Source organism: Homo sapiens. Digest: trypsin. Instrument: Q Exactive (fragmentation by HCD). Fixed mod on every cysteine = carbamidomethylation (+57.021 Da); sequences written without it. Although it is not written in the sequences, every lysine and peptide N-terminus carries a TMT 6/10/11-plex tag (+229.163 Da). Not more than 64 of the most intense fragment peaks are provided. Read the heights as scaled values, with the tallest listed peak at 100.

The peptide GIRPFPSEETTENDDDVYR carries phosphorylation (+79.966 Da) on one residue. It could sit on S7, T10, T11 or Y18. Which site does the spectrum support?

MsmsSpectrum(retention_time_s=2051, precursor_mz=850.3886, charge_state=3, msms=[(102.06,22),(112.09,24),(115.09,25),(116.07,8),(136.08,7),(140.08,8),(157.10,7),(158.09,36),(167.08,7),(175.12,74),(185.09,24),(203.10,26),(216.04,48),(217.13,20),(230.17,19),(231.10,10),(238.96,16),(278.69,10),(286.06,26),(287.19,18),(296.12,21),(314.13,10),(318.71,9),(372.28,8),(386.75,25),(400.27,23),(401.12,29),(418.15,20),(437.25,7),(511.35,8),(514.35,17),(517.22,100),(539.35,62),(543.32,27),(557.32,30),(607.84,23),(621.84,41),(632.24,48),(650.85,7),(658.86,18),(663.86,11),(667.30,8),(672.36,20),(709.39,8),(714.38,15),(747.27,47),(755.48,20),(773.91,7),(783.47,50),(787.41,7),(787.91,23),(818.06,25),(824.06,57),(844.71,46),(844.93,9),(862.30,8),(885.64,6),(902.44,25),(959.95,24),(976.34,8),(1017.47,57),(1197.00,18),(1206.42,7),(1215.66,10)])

Y18 carries the modification: GIRPFPSEETTENDDDVY(+79.97)R. What is seen for y3 at 517.22, y4 at 632.24 and y5 at 747.27 fits Y18 and does not fit T11. Judged by y3 at 517.22, y4 at 632.24 and y5 at 747.27, the fit is to Y18 and not to T10. Judged by y3 at 517.22, y4 at 632.24 and y5 at 747.27, the fit is to Y18 and not to S7.

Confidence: confident
Ion assignments:
- immonium E, 102.06
- immonium R-NH3, 112.09
- immonium Y, 136.08
- int. PS-CO, 157.10
- y1-NH3, 158.09
- int. PS-H2O, 167.08
- y1, 175.12
- int. PS, 185.09
- int. TT, 203.10
- immonium Y(ph), 216.04
- tag ion, 230.17
- int. ET, 231.10
- b3²⁺, 278.69
- b1, 287.19
- int. PSE-H2O, 296.12
- int. PSE, 314.13
- b4-NH3²⁺, 318.71
- a2, 372.28
- b2, 400.27
- y2-NH3, 401.12
- y2, 418.15
- y3, 517.22
- b3-NH3, 539.35
- b8²⁺, 557.32
- b9²⁺, 621.84
- y4, 632.24
- b10²⁺, 672.36
- y5, 747.27
- b5-NH3, 783.47
- b12²⁺, 787.41
- p-NH3³⁺, 844.71
- y6, 862.30
- y7, 976.34
- y9, 1206.42